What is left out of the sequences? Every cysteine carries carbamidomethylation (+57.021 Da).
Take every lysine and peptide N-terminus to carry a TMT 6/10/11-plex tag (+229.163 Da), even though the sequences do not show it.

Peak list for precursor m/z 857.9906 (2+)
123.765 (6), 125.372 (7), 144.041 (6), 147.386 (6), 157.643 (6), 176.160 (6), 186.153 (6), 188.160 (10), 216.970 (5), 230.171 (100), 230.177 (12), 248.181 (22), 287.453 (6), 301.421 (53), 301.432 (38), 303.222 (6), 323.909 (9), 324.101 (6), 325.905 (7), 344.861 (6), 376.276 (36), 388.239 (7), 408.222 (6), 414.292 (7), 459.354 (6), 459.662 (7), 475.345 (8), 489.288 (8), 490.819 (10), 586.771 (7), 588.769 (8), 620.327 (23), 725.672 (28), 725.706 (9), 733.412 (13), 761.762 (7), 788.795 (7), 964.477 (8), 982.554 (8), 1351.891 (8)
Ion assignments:
intact tag: 230.171
a1: 303.222
y1: 376.276
b2: 388.239
y2: 475.345
b3: 489.288
b4: 620.327
b5: 733.412
b7: 964.477
y6: 982.554
Peptide call: TGTMLACYLVK
Certainty: secure, 99%
Also possible: n/a
Mods: only the fixed ones; Formula: C71[13C]8H133N15[15N]2O20S2; Monoisotopic mass: 1713.9563 Da; Share of listed intensity explained: 40%; Bonds covered: 7 of 10; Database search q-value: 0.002; Protein: Dual specificity protein phosphatase 23 (Dusp23, Q6NT99); Protein positions: 102-112; Observed mass: 1713.967 Da

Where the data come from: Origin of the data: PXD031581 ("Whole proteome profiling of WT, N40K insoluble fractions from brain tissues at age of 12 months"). The sample under study is from Mus musculus. Recorded for this sample: run type: fraction series; material: hippocampus; time: 12 months of age; extract: RIPA-insoluble fraction (8 M urea, 2% SDS); tmt mix: wild type and N40K transgenic; fraction: 34. Digestion of the proteins employed trypsin. Acquisition: HCD on Q Exactive HF.